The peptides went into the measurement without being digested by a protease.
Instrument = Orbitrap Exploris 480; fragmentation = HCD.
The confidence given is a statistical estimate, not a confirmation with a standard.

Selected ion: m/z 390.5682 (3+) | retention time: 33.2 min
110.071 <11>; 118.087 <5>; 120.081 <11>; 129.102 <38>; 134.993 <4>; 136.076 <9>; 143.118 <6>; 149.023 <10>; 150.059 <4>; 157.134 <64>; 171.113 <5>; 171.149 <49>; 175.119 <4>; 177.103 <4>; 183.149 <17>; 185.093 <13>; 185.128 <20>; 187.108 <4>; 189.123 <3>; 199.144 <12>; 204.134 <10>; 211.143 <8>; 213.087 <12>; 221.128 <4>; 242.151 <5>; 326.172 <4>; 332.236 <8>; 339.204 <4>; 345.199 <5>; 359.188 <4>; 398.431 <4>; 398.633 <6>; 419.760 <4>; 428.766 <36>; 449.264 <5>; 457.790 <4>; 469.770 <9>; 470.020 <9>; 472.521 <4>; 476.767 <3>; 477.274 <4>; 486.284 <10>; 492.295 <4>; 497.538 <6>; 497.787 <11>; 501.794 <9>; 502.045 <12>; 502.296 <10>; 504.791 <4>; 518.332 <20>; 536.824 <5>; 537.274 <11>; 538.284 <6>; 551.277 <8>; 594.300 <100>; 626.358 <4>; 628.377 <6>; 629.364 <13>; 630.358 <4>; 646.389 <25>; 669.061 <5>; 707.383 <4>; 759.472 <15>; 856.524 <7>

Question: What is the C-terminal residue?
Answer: Lysine, i.e. K.

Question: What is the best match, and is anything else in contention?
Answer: VVDPIQSVKGK (firm)

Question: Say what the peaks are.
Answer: a2 171.149; y1-18 129.102; y8^2 428.766; y6 646.389; y5 518.332; y7 759.472; y6-17 629.364; b2 199.144; y2 204.134; y9^2 486.284; y8 856.524; y6-18 628.377; y2-17 187.108; internal DPI 326.172; y9-18^2 477.274; internal PIQ 339.204; y8-18^2 419.760

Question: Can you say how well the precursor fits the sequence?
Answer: The computed m/z is 390.5678; the error is therefore +1.0 ppm.

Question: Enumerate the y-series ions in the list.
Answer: y2, y5, y6, y7, y8 and y9.